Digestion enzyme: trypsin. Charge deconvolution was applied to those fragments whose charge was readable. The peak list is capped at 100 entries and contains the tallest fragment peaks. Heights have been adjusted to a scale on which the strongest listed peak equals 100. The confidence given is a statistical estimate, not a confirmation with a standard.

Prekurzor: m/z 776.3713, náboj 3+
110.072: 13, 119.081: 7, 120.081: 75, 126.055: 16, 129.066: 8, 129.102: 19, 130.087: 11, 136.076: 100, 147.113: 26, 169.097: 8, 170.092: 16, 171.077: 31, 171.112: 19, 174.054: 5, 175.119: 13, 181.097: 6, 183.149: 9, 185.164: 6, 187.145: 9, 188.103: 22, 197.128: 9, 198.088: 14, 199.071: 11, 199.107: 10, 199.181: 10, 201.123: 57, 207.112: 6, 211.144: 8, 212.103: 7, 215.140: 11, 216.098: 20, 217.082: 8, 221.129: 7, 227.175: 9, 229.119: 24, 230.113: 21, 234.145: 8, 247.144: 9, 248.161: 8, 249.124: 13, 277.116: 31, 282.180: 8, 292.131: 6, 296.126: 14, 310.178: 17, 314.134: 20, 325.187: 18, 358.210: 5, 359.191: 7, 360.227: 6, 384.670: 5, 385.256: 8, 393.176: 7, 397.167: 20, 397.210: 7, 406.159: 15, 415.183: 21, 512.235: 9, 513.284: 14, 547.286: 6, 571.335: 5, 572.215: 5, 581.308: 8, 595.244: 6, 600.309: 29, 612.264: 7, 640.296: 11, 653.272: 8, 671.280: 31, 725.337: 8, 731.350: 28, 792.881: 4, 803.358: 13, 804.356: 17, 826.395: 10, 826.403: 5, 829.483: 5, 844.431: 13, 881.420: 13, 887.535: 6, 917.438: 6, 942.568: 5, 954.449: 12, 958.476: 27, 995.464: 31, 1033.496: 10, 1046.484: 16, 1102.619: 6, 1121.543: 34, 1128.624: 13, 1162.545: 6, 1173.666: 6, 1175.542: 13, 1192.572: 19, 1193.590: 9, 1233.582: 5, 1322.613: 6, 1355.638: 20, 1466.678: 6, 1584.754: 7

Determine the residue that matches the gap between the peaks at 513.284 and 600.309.
A gap of 87.025 fits serine (S), residue mass 87.032.

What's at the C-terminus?
Lysine, i.e. K.

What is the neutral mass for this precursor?
The neutral mass is 2326.092 Da, from (m/z − 1.00728) × 3.

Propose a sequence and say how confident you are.
QSPTDTITQYAYNLMSHQTK 0.99

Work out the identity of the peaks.
136.08 Y immonium, 1121.54 y9, 600.31 y5, 731.35 y6, 958.48 y8, 147.11 y1, 188.10 a2, 415.18 internal-PTDT, 397.17 b4-17, 216.10 b2, 1355.64 y11, 314.13 internal-PTD, 1192.57 y10, 129.10 y1-18, 198.09 b2-18, 513.28 y4, 296.13 b3-17, 844.43 y7, 110.07 H immonium, 1175.54 y10-17, 954.45 b9-18, 130.09 y1-17, 199.07 b2-17, 826.40 b8-18, 725.34 b7-18, 248.16 y2, 612.26 b6-18, 1584.75 y13, 393.18 internal-TQY, 359.19 y3-17, 1466.68 y12-17, 358.21 y3-18, 792.88 y13^2+

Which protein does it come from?
Uncharacterized protein LOC118278781 isoform X1 (LOC118278781, A0A9R0E6S7, Spodoptera frugiperda), residues 516 to 535; the same sequence is also encoded elsewhere (other genes: 2).

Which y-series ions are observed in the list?
y1, y2, y4, y5, y6, y7, y8, y9, y10, y11 and y13.

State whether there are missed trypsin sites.
Missed sites: 0.